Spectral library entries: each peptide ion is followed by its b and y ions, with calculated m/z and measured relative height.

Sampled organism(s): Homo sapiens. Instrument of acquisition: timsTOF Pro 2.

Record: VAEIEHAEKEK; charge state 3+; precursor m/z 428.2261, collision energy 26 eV
371.20 56 y6^2
404.25 73 y3
435.72 67 y7^2
440.21 54 b8^2
492.26 36 y8^2
533.29 54 y4
556.78 43 y9^2
592.30 93 y10^2
604.33 100 y5
741.39 83 y6
870.43 81 y7
983.52 96 y8

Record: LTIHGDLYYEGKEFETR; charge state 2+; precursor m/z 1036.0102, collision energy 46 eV
276.17 12 y2
465.28 11 b4
522.30 100 b5
637.33 89 b6
681.32 11 y5
750.41 48 b7
866.44 43 y7
995.48 15 y8
1158.54 11 y9
1434.69 54 y11
1519.74 40 b13
1606.74 24 y13

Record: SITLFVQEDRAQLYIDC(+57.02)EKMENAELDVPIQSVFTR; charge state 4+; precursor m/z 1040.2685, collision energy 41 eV
201.12 43 b2
302.17 34 b3
415.26 14 b4
423.24 28 y3
474.27 30 y8^2
522.30 22 y4
523.80 34 y9^2
562.32 7 b5
609.34 35 y5
661.39 46 b6
694.86 23 b12^2
737.39 19 y6
751.40 16 b13^2
789.45 19 b7
832.94 14 b14^2
850.48 23 y7
889.48 27 b15^2
946.99 28 b16^2
947.53 100 y8
1046.60 31 y9
1155.58 15 b19^2
1161.63 7 y10
1221.10 21 b20^2
1274.71 6 y11
1285.62 26 b21^2
1342.64 42 b22^2
1378.16 23 b23^2
1385.67 16 y23^2
1442.68 15 b24^2
1556.73 8 b26^2
1606.27 41 b27^2

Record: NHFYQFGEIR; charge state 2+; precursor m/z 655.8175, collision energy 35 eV
252.11 100 b2
288.20 79 y2
399.18 75 b3
417.25 73 y3
474.27 53 y4
621.34 68 y5
749.39 48 y6
912.46 28 y7
1059.53 81 y8

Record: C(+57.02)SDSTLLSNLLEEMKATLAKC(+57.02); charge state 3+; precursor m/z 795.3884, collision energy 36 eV
363.10 37 b3
450.13 23 b4
491.26 39 y4
804.41 26 y14^2
860.95 39 y15^2
864.38 14 b8
917.49 11 y16^2
968.02 100 y17^2
1069.05 63 y19^2
1091.50 11 b10
1112.56 32 y20^2
1180.57 54 y10
1293.65 44 y11

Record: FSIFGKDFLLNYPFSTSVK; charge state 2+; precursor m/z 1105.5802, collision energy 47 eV
765.41 51 y7
795.40 53 b7
928.48 91 y8
942.47 93 b8
1042.52 63 y9
1155.60 79 y10
1168.64 28 b10
1268.69 63 y11
1282.68 100 b11
1530.78 88 y13

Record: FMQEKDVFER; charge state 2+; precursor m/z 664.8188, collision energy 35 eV
407.17 100 b3
451.23 95 y3
550.30 46 y4
664.31 12 b5
665.33 75 y5
793.42 84 y6
922.46 32 y7
1050.52 26 y8
1181.56 30 y9

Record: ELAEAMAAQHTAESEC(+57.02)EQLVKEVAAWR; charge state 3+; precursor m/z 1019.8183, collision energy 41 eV
314.17 100 b3
430.24 90 y7^2
432.24 18 y3
600.35 55 y10^2
602.34 38 y5
716.33 38 b7
915.42 43 b9
1207.08 20 y21^2
1272.60 40 y22^2

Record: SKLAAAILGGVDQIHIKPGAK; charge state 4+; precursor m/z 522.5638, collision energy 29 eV
372.22 24 y4
375.73 16 y7^2
400.26 52 b4
471.29 10 b5
500.32 8 y5
542.33 43 b6
553.82 16 y10^2
603.35 37 y11^2
613.40 18 y6
631.86 21 y12^2
655.41 41 b7
660.38 100 y13^2
716.92 16 y14^2
750.46 18 y7
773.46 19 y15^2
1106.63 27 y10

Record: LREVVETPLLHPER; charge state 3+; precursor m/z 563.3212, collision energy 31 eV
382.72 48 y6^2
399.24 27 b3
401.21 98 y3
431.25 34 y7^2
462.76 53 b8^2
498.30 46 b4
538.27 64 y4
597.37 22 b5
651.36 100 y5
726.41 43 b6
764.44 80 y6
827.46 42 b7
861.49 47 y7
1037.60 54 b9
1091.58 40 y9
1150.68 43 b10

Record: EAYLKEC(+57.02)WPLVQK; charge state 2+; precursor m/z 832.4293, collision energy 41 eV
364.15 100 b3
477.23 59 b4
584.38 76 y5
734.37 15 b6
770.46 15 y6
1059.53 86 y8
1080.48 17 b8
1389.69 53 b11